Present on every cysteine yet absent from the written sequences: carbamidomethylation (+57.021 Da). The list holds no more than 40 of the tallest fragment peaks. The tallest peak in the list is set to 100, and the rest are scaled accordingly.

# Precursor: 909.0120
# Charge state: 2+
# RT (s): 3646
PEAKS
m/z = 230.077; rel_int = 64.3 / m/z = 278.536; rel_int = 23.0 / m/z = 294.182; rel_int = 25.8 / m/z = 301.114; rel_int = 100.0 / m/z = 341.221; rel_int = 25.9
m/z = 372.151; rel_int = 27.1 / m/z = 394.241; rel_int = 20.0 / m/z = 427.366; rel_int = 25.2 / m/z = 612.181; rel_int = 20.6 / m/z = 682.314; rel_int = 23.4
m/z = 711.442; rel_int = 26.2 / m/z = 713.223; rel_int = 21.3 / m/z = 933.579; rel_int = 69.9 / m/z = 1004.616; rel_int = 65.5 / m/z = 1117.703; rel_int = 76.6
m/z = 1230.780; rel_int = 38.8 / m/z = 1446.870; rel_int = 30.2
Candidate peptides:
#1 NDAANTILAGVLSGIIFK	strong, 90%
Modifications: none
Elemental formula: C82H137N21O25
Mass error: -0.0 ppm
Explained intensity: 76%
Bond coverage: 8 of 17
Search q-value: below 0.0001
Source protein: Mitochondrial import inner membrane translocase subunit tim23 (CTHT_0024480, G0S5E1)
Observed mass: 1816.009 Da
Order taken from the database: N1-D2, N5-T6, G10-I16, F17-K18
Ion assignments: 230.08 = b2, 294.18 = y2, 301.11 = b3, 341.22 = internal-LAGV, 372.15 = b4, 682.31 = b7-H2O, 933.58 = y9, 1004.62 = y10, 1117.70 = y11, 1230.78 = y12

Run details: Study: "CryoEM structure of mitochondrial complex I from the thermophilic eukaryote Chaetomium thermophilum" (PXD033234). The biological source of the sample is Thermochaetoides thermophila. Mitochondrial complex I was purified from the thermophilic fungus Chaetomium thermophilum for a cryo-EM structure study. A single proteomic run checks the protein composition of the purified complex. Sample conditions: material: purified mitochondrial complex I. Digestion enzyme: trypsin. Which instrument and fragmentation? Orbitrap Fusion Lumos and HCD.